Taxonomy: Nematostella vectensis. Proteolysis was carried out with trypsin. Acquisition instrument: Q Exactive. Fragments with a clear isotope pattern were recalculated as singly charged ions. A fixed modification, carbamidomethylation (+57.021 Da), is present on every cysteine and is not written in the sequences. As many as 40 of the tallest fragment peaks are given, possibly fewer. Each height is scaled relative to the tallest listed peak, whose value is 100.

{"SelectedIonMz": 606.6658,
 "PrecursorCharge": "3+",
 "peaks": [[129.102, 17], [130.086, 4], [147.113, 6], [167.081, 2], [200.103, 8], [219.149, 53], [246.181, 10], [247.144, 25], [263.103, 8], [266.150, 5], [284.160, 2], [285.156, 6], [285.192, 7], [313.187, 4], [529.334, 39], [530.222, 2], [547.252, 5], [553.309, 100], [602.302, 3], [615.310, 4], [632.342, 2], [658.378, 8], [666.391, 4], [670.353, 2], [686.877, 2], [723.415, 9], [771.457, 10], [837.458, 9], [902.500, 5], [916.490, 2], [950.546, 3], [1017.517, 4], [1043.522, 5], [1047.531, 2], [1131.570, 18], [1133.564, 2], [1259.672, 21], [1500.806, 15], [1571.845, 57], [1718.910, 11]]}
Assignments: y1 +K (147.113), y2 +V (246.181), y5 +PSV (529.334), y6 +E (658.378), y7 +L (771.457), y8 +M (902.500), y10 +ND (1131.570), y11 +K (1259.672), y12^2+ +I (686.877), y14 +GA (1500.806), y15 +A (1571.845), y16 +F (1718.910), b2 +VF (247.144), b9 (916.490), b10 +M (1047.531), y1-18 (129.102), y1-17 (130.086), a2 (219.149), int. AGA (200.103), int. PSV-18 (266.150), int. PSV (284.160), int. AGAI (313.187)
Proposed sequence: VFAGAIKNDMLEPSVVK
How sure: very strong, 99%
Mods: none; Chemical formula: C82H136N20O24S; Calculated mass: 1816.9757 Da; Precursor mass error: -0.1 ppm; Protein: FAS1 domain-containing protein (NEMVEDRAFT_v1g170371, A7SGF7); Organism: Nematostella vectensis; Residues whose order the peaks leave open: G4-A5, N8-D9, P13-V15